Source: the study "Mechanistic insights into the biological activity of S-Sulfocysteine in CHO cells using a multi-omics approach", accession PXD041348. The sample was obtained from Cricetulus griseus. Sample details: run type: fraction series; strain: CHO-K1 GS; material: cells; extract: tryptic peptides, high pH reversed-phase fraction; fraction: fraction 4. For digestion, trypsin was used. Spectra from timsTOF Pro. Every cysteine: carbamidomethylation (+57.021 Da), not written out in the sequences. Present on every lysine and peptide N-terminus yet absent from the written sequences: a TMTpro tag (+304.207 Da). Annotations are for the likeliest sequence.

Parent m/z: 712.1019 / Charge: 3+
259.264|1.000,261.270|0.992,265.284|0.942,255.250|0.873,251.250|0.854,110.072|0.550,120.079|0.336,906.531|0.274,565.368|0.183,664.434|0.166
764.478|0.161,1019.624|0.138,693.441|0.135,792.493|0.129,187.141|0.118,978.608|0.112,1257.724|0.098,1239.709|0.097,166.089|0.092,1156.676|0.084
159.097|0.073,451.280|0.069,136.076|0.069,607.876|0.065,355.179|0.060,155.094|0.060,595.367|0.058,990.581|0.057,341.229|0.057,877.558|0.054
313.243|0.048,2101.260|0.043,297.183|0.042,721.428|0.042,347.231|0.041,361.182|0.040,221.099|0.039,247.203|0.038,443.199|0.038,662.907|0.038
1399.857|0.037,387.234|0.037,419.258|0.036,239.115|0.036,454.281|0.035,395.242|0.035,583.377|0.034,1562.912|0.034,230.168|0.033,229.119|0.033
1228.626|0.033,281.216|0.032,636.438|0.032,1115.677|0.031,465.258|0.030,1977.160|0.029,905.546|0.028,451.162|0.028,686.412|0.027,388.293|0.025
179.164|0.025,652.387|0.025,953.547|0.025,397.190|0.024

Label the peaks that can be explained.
{"y3+": 693.441, "y3++": 347.231, "y4+": 764.478, "y5+": 877.558, "y6+": 978.608, "y7+": 1115.677, "b2+": 565.368, "b3+": 664.434, "b4+": 792.493, "b5+": 906.531, "b6+": 1019.624, "b7+": 1156.676, "b8+": 1257.724, "b10++": 721.428, "y9-H2O++": 662.907, "b8-H2O+": 1239.709, "a3+": 636.438, "Imm-H": 110.072, "Imm-F": 120.079}

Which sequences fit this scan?
FLVQNIHTLAELK
Match confidence: 99%
Next best: none

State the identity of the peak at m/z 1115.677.
m/z 1115.677 is due to y7+, that is, the last 7 residues (HTLAELK), charge 1+.

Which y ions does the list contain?
y3, y4, y5, y6 and y7.

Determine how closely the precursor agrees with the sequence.
Error +1.5 ppm vs. calculated m/z 712.1008.